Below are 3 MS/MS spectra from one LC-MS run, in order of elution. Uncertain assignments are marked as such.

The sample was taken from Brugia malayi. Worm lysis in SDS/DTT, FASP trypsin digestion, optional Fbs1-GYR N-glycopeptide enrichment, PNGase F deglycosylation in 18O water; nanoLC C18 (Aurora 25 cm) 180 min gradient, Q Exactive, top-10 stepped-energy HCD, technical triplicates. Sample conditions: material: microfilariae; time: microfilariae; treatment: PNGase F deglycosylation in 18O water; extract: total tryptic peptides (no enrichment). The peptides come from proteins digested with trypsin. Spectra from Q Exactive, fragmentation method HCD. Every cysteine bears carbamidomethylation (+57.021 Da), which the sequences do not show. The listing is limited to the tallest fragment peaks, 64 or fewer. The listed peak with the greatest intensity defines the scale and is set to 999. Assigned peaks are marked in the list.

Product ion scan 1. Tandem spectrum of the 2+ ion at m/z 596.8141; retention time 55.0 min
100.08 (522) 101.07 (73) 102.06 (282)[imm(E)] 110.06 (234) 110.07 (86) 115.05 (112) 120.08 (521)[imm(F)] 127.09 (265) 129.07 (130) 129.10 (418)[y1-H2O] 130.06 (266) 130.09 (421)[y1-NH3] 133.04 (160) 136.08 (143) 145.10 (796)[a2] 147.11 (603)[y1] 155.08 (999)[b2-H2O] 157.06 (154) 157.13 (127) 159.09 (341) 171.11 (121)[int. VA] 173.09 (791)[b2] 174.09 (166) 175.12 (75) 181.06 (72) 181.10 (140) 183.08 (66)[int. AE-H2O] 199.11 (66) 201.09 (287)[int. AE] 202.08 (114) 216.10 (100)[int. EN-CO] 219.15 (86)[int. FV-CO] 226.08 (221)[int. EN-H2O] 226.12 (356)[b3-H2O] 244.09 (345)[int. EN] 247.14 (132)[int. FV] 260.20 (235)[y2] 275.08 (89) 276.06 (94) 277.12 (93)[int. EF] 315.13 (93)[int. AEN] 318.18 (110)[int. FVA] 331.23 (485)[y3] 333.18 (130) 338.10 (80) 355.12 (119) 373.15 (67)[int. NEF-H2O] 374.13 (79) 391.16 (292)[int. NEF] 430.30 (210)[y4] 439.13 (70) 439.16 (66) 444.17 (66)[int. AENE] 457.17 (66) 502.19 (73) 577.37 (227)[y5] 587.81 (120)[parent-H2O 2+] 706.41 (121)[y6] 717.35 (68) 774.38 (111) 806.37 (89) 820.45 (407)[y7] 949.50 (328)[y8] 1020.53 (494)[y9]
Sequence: ATAENEFVALK - 75% / TAAENEFVALK - 10%
The evidence is split between these peptides.

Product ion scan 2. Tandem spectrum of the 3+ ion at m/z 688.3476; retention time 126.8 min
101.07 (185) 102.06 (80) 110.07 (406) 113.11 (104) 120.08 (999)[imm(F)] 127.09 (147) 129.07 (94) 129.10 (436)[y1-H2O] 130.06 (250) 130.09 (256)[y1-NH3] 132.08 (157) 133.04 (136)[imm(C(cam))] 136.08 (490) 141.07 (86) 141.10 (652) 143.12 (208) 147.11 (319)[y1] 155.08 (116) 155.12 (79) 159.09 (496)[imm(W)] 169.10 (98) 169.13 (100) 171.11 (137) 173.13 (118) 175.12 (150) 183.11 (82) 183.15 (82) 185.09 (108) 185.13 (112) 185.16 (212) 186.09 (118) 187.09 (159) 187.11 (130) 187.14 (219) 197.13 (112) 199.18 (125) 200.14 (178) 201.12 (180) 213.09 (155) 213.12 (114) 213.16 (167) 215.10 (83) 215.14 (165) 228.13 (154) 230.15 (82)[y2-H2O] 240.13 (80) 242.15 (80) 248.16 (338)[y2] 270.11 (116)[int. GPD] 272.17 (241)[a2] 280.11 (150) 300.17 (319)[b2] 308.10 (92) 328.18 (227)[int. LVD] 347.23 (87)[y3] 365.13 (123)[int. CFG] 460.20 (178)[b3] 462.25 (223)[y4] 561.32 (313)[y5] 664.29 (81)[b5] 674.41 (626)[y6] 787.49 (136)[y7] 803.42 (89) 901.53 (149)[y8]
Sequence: IWCFGPDGTGANILVDVTK - 99%
Theoretical neutral mass: 2062.0194 Da; Share of listed intensity explained: 46%; From protein: BMA-EEF-2 (bma-eef-2, A0A0H5S693); Residues: 643-661; Taxon: Brugia malayi

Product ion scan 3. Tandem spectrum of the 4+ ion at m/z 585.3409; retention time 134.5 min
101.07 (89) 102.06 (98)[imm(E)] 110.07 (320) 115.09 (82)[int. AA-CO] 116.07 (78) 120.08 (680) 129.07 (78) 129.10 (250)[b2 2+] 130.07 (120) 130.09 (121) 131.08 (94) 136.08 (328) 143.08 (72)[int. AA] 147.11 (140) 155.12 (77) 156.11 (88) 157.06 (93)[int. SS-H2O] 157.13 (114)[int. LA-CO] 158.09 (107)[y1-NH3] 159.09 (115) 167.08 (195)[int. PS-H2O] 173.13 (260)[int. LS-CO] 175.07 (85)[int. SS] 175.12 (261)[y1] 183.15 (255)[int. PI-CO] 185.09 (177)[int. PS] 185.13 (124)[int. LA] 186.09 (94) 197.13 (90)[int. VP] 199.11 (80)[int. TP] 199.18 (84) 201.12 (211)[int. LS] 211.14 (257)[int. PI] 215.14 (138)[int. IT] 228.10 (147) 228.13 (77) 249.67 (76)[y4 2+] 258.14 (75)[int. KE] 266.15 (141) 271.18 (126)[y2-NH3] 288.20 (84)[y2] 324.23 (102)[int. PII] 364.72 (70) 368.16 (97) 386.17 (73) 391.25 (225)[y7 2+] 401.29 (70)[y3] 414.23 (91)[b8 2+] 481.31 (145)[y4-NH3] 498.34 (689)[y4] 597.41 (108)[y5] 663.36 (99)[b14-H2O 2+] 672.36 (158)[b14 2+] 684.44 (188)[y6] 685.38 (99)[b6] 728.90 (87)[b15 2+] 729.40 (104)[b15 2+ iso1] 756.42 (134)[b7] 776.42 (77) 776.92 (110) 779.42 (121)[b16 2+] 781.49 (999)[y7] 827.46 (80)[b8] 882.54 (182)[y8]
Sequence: KKEDLAAALSSASAITPSVPIIR - 99%
Theoretical neutral mass: 2337.3268 Da; Share of listed intensity explained: 68%; From protein: Bm10834 (Bm10834, A0A0K0IPP2); Residues: 81-103; Taxon: Brugia malayi